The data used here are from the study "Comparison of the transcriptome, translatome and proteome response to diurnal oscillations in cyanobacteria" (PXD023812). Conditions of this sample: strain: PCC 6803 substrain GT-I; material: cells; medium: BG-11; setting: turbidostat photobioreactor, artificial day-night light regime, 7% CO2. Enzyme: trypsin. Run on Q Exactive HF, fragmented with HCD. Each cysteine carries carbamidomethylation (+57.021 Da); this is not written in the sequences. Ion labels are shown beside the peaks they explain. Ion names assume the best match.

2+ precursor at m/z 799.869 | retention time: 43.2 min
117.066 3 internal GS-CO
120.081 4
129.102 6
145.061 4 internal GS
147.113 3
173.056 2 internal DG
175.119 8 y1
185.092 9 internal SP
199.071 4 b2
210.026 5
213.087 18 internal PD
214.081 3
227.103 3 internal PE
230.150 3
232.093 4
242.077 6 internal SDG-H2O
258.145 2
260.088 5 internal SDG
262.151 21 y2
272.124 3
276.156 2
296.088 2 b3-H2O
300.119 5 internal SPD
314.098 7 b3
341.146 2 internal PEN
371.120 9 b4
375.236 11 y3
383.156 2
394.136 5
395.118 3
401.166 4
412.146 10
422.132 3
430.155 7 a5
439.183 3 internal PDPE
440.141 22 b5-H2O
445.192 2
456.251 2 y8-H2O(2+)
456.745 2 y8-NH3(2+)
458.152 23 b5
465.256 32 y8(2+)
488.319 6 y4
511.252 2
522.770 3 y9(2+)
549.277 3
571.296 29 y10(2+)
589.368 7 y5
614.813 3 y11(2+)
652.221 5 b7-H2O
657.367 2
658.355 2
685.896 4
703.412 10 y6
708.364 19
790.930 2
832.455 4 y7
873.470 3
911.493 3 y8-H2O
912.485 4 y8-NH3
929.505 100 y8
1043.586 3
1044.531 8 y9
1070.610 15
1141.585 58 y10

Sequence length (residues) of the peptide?
It has 15 residues.

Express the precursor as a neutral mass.
First m/z − 1.00728, then × 2: 1597.723 Da.

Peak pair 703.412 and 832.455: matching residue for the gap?
Delta = 129.043; match: glutamate (E) (residue mass 129.043).

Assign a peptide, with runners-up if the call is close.
[Gln->pyro-Glu]-QSDGSPDPENTLISR 99%

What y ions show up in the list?
y1, y2, y3, y4, y5, y6, y7, y8, y9, y10 and y11.